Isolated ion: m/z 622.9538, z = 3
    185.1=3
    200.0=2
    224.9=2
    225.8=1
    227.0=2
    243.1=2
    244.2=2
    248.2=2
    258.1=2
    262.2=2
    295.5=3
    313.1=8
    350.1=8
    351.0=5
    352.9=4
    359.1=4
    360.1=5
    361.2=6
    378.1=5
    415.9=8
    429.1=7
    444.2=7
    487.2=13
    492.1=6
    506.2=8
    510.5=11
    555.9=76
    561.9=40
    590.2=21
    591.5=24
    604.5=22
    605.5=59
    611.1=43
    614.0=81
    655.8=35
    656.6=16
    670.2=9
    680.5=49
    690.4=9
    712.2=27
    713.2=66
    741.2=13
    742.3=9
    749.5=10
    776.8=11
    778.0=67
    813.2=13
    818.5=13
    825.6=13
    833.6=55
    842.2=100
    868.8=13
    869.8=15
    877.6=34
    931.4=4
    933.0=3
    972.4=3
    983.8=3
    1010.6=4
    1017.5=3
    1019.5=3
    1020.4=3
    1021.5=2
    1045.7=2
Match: LAQMISDHNDADFEEK(+4.03) 0.99
PTMs: a SILAC label on K16
Formula: C78H115[2H]4N21O30S
Cleavages seen: 6 of 15
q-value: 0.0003
From protein: Ubiquitin-associated protein 2-like (UBAP2L, Q14157)
Location: 38-53
Taxon: Homo sapiens
Precursor neutral mass: 1865.840 Da
Residues whose order the peaks leave open: S6-N9, D10-K16
Marked peaks:
    185.1=3 = b2
    200.0=2 = none
    224.9=2 = none
    225.8=1 = none
    227.0=2 = none
    243.1=2 = none
    244.2=2 = none
    248.2=2 = none
    258.1=2 = none
    262.2=2 = none
    295.5=3 = none
    313.1=8 = b3
    350.1=8 = none
    351.0=5 = none
    352.9=4 = none
    359.1=4 = none
    360.1=5 = none
    361.2=6 = none
    378.1=5 = none
    415.9=8 = none
    429.1=7 = none
    444.2=7 = b4
    487.2=13 = none
    492.1=6 = none
    506.2=8 = none
    510.5=11 = none
    555.9=76 = none
    561.9=40 = y14+++
    590.2=21 = b11-H2O++ or b11-NH3++
    591.5=24 = none
    604.5=22 = none
    605.5=59 = none
    611.1=43 = none
    614.0=81 = none
    655.8=35 = y11++
    656.6=16 = none
    670.2=9 = none
    680.5=49 = none
    690.4=9 = none
    712.2=27 = y12++
    713.2=66 = none
    741.2=13 = b7-H2O
    742.3=9 = none
    749.5=10 = none
    776.8=11 = none
    778.0=67 = y13++
    813.2=13 = none
    818.5=13 = none
    825.6=13 = none
    833.6=55 = none
    842.2=100 = y14++
    868.8=13 = none
    869.8=15 = none
    877.6=34 = y15++
    931.4=4 = none
    933.0=3 = none
    972.4=3 = none
    983.8=3 = none
    1010.6=4 = b9
    1017.5=3 = none
    1019.5=3 = none
    1020.4=3 = none
    1021.5=2 = none
    1045.7=2 = none

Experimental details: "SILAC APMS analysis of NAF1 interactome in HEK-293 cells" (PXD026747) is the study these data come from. Taxon: Homo sapiens. Sample conditions: strain: Flp-In T-REx 293; material: cells; time: 3 h induction. Proteolytic enzyme: trypsin. The spectra were recorded on LTQ Orbitrap Elite. Fragment masses are of low resolution, good to about 0.5 m/z.